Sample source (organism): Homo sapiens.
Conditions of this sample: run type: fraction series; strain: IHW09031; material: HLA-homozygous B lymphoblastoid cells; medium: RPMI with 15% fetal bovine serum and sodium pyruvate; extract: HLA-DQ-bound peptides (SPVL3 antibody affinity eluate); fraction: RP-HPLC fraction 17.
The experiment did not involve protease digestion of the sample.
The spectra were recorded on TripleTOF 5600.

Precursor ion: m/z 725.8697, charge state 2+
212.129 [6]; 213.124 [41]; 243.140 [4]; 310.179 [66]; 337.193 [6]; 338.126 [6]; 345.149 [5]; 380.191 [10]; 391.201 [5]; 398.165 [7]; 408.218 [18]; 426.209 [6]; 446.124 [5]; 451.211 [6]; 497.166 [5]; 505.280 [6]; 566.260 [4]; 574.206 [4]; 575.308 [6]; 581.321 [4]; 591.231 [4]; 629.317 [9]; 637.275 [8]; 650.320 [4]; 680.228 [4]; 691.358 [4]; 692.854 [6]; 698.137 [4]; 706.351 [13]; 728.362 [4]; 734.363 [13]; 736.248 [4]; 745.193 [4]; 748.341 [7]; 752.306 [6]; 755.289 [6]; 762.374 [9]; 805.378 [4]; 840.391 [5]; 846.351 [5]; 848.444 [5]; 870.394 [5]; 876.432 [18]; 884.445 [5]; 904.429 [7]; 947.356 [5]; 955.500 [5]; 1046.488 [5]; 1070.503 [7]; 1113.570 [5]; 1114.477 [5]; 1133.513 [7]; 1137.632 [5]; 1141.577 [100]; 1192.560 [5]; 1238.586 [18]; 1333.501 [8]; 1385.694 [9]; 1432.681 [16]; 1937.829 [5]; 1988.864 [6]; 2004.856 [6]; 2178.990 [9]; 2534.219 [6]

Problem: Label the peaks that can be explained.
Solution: 213.124 -> y2; 310.179 -> y3; 575.308 -> y6; 337.193 -> b4; 408.218 -> b5; 505.280 -> b6; 762.374 -> b9; 876.432 -> b11; 1070.503 -> b13; 1141.577 -> b14; 1238.586 -> b15; 955.500 -> b12-H2O; 1113.570 -> a14

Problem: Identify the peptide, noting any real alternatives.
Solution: APPAAPAGEGGPPAPPP
Confidence: confident

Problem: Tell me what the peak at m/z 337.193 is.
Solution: m/z 337.193 is b4: the first 4 residues (APPA), charge 1+.

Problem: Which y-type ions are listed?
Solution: y2, y3 and y6.

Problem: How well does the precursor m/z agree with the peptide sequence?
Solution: Computed m/z 725.8699, giving -0.3 ppm error.

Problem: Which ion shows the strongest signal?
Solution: For m/z 1141.577, the assignment is b14: the first 14 residues (APPAAPAGEGGPPA), charge 1+.